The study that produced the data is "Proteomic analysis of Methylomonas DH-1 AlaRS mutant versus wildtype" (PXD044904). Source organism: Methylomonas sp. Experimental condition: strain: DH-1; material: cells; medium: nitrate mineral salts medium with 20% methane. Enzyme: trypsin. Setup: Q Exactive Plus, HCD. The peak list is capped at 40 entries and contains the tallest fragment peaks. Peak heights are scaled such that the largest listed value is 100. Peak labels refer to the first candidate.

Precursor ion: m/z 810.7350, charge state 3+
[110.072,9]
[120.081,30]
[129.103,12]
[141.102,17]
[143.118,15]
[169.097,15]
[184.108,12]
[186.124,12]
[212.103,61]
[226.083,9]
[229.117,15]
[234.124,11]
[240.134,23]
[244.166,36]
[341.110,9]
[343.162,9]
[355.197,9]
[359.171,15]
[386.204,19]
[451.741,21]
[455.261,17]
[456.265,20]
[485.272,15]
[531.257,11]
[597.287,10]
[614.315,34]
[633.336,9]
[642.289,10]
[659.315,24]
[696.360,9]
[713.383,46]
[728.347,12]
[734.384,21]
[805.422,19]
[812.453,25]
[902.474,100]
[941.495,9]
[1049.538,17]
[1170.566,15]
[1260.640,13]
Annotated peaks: [(244.166, "y2"), (633.336, "y5"), (734.384, "y6"), (805.422, "y7"), (902.474, "y8"), (451.741, "y8^2"), (1049.538, "y9"), (1260.640, "y11"), (386.204, "b3"), (485.272, "b4"), (614.315, "b5"), (713.383, "b6"), (812.453, "b7"), (941.495, "b8"), (1170.566, "b10"), (129.103, "y1-H2O"), (355.197, "y3-NH3"), (240.134, "b2-NH3"), (597.287, "b5-NH3"), (696.360, "b6-NH3"), (141.102, "internal PA-CO"), (169.097, "internal PA"), (184.108, "internal PN-CO"), (212.103, "internal PN"), (229.117, "internal EV"), (343.162, "internal VEN"), (359.171, "internal PNF"), (531.257, "internal PATNF"), (659.315, "internal PATNFQ"), (120.081, "imm F")]
Match: [Carbamidomethyl]-AKEVEVVENDPNFPATNFQPK
Confidence in the match: leaning